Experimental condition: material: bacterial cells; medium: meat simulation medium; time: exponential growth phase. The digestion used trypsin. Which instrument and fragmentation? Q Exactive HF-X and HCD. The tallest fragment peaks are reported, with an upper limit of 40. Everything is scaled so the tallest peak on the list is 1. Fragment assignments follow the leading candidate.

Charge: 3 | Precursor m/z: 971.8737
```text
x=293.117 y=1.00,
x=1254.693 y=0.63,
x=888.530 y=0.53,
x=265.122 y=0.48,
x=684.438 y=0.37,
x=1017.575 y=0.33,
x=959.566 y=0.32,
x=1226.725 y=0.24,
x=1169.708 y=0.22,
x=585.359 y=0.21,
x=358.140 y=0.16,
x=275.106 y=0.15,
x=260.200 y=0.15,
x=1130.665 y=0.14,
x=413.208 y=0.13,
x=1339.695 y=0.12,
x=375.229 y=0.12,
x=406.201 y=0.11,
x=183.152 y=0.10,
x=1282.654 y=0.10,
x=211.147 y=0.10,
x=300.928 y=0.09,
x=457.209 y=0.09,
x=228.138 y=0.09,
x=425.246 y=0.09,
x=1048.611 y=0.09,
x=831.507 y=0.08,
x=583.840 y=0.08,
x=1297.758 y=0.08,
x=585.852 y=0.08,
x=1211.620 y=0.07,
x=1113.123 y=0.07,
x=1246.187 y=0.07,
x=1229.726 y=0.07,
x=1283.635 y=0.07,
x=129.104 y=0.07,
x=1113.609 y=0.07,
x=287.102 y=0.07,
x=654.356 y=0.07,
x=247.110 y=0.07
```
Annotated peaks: 260.200 = y2, 375.229 = y3, 684.438 = y6, 831.507 = y7, 888.530 = y8, 959.566 = y9, 1169.708 = y11, 585.359 = y11²⁺, 1226.725 = y12, 1297.758 = y13, 1048.611 = y21²⁺, 1113.123 = y22²⁺, 1254.693 = y25²⁺, 293.117 = b2, 406.201 = b3, 129.104 = y1-H2O, 1246.187 = y25-NH3²⁺, 275.106 = b2-H2O, 265.122 = a2, 183.152 = int. IP-CO, 211.147 = int. IP, 228.138 = int. LN, 413.208 = int. PSVE, 425.246 = int. PLVD
Assignment: EYIPSVEAGLKDSLNAGPLAGFPLVDLK - very likely
Elemental formula: C134H213N31O41
Share of listed intensity explained: 77%
Bonds covered: 13 of 27
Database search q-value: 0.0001
Observed mass: 2912.599 Da
Residues the ladder does not order: E1-Y2, P4-V6, A8-N15, P18-L19, P23-V25, L27-K28